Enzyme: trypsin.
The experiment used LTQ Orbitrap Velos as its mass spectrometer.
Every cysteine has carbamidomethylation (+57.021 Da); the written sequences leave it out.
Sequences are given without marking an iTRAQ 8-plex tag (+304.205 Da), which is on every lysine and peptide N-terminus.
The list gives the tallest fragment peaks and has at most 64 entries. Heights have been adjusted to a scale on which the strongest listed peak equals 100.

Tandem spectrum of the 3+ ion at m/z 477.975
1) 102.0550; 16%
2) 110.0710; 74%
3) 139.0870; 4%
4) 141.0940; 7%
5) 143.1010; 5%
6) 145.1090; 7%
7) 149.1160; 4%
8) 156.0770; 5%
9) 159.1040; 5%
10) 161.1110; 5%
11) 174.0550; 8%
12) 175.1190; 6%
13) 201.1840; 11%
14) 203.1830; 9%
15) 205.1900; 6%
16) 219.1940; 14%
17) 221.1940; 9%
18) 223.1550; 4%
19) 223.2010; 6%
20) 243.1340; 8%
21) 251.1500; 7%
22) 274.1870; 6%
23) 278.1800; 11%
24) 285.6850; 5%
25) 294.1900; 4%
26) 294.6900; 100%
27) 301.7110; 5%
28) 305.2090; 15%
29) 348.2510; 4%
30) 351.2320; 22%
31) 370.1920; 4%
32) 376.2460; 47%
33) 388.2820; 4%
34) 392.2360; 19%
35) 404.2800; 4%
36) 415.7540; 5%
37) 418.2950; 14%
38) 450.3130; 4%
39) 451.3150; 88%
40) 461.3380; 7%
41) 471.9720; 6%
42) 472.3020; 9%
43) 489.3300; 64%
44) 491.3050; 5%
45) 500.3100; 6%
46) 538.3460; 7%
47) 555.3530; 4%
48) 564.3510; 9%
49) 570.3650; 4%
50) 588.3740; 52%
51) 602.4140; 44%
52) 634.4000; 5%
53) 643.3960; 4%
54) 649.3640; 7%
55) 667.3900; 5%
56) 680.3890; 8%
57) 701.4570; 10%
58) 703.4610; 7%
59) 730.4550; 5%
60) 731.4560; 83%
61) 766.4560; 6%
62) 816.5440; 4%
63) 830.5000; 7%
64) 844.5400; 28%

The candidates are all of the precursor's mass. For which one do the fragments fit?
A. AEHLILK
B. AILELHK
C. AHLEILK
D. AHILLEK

B

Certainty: secure, 99%
What each peak is: 102.0550 -> E immonium | 110.0710 -> H immonium | 223.1550 -> LH-CO internal | 243.1340 -> LE internal | 251.1500 -> LH internal | 294.6900 -> y2 2+ | 305.2090 -> whole tag | 348.2510 -> a1 | 351.2320 -> y3 2+ | 376.2460 -> b1 | 415.7540 -> y4 2+ | 451.3150 -> y1 | 461.3380 -> a2 | 471.9720 -> p-H2O 3+ | 472.3020 -> p-H2O 3+ iso1 | 489.3300 -> b2 | 491.3050 -> b6 2+ | 570.3650 -> y2-H2O | 588.3740 -> y2 | 602.4140 -> b3 | 701.4570 -> y3 | 703.4610 -> a4 | 731.4560 -> b4 | 816.5440 -> a5 | 830.5000 -> y4 | 844.5400 -> b5